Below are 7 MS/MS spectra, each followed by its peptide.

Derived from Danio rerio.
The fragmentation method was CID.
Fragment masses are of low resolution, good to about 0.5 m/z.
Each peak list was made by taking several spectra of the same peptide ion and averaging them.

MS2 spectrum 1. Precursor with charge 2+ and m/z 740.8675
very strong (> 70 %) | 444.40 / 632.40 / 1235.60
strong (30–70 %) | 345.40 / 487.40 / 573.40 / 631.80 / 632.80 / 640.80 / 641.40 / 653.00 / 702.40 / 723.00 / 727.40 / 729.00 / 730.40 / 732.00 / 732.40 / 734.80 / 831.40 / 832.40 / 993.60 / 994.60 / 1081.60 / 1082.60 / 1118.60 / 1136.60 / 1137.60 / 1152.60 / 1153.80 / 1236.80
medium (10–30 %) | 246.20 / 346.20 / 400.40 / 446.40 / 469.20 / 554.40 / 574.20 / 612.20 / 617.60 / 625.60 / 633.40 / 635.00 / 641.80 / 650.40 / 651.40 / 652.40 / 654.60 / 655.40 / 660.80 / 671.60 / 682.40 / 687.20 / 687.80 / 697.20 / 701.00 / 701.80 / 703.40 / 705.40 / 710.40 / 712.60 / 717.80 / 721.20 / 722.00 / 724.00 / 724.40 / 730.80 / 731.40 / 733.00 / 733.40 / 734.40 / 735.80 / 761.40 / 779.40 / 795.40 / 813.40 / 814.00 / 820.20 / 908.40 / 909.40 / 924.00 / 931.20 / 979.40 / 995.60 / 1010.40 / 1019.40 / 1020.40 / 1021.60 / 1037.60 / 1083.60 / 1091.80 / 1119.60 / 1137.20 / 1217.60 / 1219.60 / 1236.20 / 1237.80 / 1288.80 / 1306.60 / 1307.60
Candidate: SLQASYEEEVVAR (confidence 99%)
Explained peaks:
246.20  y2
345.40  y3
400.40  b4
444.40  y4
487.40  b5
573.40  y5
632.40  b6-H2O
640.80  y11++
650.40  b6
702.40  y6
703.40  y6 M+1
732.00  p-H2O++
761.40  b7-H2O
779.40  b7
831.40  y7
832.40  y7 M+1
908.40  b8
994.60  y8
995.60  y8 M+1
1019.40  b9-H2O
1020.40  b9-H2O M+1
1037.60  b9
1081.60  y9
1082.60  y9 M+1
1118.60  b10-H2O
1136.60  b10
1152.60  y10
1217.60  b11-H2O
1235.60  b11
1306.60  b12

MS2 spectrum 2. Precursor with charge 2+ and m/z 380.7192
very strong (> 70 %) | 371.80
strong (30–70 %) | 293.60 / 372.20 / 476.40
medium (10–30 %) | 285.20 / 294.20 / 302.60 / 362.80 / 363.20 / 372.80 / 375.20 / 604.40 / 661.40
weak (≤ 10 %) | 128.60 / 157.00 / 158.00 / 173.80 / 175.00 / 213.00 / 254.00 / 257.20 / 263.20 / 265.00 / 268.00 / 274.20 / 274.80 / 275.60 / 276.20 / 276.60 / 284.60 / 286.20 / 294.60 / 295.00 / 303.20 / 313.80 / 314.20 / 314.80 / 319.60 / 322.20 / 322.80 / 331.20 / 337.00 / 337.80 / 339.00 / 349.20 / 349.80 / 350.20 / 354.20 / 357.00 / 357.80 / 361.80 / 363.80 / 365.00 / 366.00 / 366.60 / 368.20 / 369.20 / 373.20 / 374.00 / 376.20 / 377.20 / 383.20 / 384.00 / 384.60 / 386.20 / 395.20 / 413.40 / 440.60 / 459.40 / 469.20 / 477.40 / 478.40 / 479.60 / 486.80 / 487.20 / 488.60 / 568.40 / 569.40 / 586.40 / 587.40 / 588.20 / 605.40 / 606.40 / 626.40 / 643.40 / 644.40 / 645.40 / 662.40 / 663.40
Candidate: VGQTTVR (confidence 99%)
Explained peaks:
157.00  b2
274.20  y2
285.20  b3
302.60  y5++
368.20  b4-H2O
371.80  p-H2O++
375.20  y3
376.20  y3 M+1
386.20  b4
476.40  y4
477.40  y4 M+1
487.20  b5
569.40  b6-NH3
604.40  y5
605.40  y5 M+1
643.40  y6-H2O
661.40  y6
662.40  y6 M+1

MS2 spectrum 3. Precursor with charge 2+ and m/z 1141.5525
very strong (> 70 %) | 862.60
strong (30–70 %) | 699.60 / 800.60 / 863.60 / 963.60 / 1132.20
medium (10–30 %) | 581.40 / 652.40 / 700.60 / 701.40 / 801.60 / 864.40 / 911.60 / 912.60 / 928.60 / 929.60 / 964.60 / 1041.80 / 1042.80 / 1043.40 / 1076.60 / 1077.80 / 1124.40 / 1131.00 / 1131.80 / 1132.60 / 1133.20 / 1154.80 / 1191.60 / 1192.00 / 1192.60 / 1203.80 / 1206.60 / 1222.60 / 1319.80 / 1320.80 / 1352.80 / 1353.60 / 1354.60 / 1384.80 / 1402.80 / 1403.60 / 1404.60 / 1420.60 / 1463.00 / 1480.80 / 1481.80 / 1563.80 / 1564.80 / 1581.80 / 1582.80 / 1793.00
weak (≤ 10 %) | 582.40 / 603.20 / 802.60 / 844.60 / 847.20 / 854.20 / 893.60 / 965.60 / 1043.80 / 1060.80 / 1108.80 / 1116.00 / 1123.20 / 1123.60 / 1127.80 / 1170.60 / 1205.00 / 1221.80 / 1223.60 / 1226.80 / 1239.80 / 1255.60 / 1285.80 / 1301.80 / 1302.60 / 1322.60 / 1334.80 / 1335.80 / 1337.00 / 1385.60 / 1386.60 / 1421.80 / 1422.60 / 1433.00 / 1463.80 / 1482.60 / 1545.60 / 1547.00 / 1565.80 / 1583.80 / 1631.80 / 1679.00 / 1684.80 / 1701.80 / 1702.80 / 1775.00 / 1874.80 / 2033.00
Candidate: VC[+57.0215]MVNDMLQDLTPLATAYAR (confidence 99%)
Explained peaks:
581.40  y5
582.40  y5 M+1
652.40  y6
844.60  y8-H2O
862.60  y8
863.60  y8 M+1
963.60  y9 or b8
1076.60  y10
1132.20  p-H2O++
1191.60  y11
1206.60  b10
1319.80  y12 or b11
1402.80  b12-H2O
1403.60  b12-NH3
1404.60  b12-NH3 M+1
1420.60  b12
1433.00  y13
1547.00  y14-NH3
1563.80  y14
1564.80  y14 M+1
1679.00  y15
1684.80  b15-NH3
1701.80  b15
1775.00  y16-H2O or a16
1793.00  y16

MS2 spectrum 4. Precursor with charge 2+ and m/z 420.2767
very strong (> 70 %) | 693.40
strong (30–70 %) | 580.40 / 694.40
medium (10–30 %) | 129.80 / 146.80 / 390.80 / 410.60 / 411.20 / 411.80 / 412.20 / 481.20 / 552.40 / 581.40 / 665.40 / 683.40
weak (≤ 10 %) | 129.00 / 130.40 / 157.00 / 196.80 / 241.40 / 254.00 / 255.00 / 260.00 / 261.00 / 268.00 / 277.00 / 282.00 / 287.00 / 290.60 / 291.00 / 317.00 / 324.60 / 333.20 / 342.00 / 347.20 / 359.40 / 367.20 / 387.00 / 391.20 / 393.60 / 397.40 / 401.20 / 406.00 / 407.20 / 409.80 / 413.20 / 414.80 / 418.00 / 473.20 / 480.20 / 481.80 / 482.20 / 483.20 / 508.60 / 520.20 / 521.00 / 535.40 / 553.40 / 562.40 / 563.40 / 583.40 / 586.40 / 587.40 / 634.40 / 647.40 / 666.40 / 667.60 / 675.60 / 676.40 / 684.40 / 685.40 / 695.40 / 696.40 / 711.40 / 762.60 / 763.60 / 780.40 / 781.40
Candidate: RPLNVLK (confidence 99%)
Explained peaks:
129.00  a1 or y1-H2O
146.80  y1
254.00  b2
367.20  b3
411.20  p-H2O++
473.20  y4
481.20  b4
552.40  a5
562.40  b5-H2O
580.40  b5
581.40  b5 M+1
586.40  y5
665.40  a6 or y6-H2O
676.40  b6-NH3
683.40  y6
684.40  y6 M+1
693.40  b6
694.40  b6 M+1

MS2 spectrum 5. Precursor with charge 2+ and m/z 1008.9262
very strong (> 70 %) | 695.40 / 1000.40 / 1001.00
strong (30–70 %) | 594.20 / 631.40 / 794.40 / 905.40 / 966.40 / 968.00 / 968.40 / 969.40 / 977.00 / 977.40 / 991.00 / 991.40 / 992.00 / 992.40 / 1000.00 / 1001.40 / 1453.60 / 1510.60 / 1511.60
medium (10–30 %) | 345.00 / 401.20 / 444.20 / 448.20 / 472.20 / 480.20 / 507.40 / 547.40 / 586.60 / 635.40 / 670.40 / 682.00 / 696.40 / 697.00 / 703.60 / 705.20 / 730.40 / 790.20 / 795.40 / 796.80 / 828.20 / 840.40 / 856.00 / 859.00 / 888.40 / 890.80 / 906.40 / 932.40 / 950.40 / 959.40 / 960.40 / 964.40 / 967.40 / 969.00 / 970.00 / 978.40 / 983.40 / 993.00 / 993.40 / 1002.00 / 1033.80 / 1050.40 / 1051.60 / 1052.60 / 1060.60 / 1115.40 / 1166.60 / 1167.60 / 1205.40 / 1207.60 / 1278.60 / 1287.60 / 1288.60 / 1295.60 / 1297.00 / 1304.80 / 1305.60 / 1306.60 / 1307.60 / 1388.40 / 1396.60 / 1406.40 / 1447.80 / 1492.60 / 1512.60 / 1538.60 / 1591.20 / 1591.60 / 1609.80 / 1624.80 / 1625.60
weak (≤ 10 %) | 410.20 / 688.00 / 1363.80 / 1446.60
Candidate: YGTANGGTEDEQVTNAM[+15.9949]DK (confidence 99%)
Explained peaks:
480.20  y4
507.40  b5
594.20  y5
695.40  y6
696.40  y6 M+1
705.20  b8-NH3
794.40  y7
966.40  b10
967.40  b10 M+1
1000.00  p-H2O++
1051.60  y9
1166.60  y10
1167.60  y10 M+1
1205.40  b12-H2O
1295.60  y11
1396.60  y12
1453.60  y13
1492.60  y14-H2O
1510.60  y14
1511.60  y14 M+1
1591.60  b16-NH3
1624.80  y15

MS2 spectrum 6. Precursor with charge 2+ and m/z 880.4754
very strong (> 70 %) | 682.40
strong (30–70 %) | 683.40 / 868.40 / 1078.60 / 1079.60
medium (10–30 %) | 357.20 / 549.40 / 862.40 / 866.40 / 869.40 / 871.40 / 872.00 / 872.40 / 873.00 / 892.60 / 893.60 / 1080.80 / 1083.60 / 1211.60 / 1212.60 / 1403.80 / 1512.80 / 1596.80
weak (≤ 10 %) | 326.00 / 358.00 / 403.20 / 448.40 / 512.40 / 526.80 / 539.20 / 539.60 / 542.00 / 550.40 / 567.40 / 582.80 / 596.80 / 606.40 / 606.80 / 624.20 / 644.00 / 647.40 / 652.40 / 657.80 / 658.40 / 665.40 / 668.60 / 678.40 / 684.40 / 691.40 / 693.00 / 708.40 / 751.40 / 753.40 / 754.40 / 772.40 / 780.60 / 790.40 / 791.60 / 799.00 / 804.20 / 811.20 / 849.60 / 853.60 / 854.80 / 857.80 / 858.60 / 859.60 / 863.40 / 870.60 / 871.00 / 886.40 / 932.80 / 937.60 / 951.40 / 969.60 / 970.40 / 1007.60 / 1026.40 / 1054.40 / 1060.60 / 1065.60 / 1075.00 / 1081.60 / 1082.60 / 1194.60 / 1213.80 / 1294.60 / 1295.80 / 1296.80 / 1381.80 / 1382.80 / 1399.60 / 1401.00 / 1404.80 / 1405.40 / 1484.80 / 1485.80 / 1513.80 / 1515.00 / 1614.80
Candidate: SIRPLDADTIETSITK (confidence 99%)
Explained peaks:
357.20  b3
448.40  y4
549.40  b5-H2O or y5
567.40  b5
665.40  b6-NH3
678.40  y6
682.40  b6
683.40  b6 M+1
753.40  b7
791.60  y7
868.40  b8
869.40  b8 M+1
871.40  p-H2O++
892.60  y8
893.60  y8 M+1
969.60  b9
1007.60  y9
1060.60  y10-H2O
1065.60  b10-NH3
1078.60  y10
1079.60  y10 M+1
1082.60  b10
1194.60  b11-NH3
1211.60  b11
1212.60  b11 M+1
1294.60  b12-H2O
1381.80  b13-H2O
1403.80  y13
1404.80  y13 M+1
1484.80  a14
1512.80  b14
1513.80  b14 M+1
1596.80  b15-NH3

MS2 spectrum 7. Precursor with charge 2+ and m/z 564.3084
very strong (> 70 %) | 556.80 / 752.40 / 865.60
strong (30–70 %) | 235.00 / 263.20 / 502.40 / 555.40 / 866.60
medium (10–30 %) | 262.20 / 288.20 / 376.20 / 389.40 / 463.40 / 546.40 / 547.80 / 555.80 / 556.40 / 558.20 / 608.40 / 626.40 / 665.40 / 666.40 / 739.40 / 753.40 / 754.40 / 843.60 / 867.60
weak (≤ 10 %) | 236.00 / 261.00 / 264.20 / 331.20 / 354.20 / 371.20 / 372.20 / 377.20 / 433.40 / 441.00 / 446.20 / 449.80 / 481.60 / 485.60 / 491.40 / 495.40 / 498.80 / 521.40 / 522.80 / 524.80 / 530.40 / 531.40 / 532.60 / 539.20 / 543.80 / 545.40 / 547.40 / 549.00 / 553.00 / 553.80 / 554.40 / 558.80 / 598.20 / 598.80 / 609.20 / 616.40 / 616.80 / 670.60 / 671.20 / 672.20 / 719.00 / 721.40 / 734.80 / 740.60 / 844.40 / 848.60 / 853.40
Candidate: VYLSYLQNK (confidence 99%)
Explained peaks:
235.00  a2
263.20  b2
376.20  b3
377.20  b3 M+1
389.40  y3
433.40  y7++
463.40  b4
502.40  y4
555.40  p-H2O++
608.40  b5-H2O
626.40  b5
665.40  y5
721.40  b6-H2O
739.40  b6
752.40  y6
753.40  y6 M+1
848.60  y7-NH3
865.60  y7
866.60  y7 M+1